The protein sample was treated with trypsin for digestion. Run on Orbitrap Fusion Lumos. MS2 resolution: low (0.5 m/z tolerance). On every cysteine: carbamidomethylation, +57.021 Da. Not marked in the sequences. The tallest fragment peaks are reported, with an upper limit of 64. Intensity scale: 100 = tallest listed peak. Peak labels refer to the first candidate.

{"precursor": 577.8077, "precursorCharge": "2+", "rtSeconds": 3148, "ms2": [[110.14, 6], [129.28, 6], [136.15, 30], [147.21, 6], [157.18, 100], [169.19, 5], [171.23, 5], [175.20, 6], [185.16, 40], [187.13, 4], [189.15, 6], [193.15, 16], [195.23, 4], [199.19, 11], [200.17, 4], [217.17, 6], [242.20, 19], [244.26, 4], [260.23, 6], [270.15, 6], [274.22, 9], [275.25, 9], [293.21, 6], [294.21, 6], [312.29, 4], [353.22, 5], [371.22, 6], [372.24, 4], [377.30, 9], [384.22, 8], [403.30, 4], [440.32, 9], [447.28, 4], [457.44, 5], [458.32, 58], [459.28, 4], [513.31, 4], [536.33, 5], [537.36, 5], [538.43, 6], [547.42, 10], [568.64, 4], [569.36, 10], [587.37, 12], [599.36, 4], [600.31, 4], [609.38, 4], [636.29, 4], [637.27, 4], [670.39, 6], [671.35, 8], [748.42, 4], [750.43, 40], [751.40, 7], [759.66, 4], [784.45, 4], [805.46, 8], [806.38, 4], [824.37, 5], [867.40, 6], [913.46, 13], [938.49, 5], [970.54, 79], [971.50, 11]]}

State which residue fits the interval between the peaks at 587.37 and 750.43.
The residue mass of tyrosine (Y) is 163.06, which matches the gap of 163.06.

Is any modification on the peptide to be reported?
No modifications to list.

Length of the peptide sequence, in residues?
It has 10 residues.

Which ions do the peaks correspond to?
y1 = 147.21 | y2 = 260.23 | y4 = 458.32 | y5 = 587.37 | y5++ = 294.21 | y6 = 750.43 | y7 = 913.46 | y8 = 970.54 | b2 = 185.16 | b3 = 242.20 | y4-H2O = 440.32 | a2 = 157.18 | a4 = 377.30 | imm. Y = 136.15 | y4 M+1 = 459.28 | y6 M+1 = 751.40 | y8 M+1 = 971.50

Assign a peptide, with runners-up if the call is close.
  ALGYYEPTIK (confidence 99%)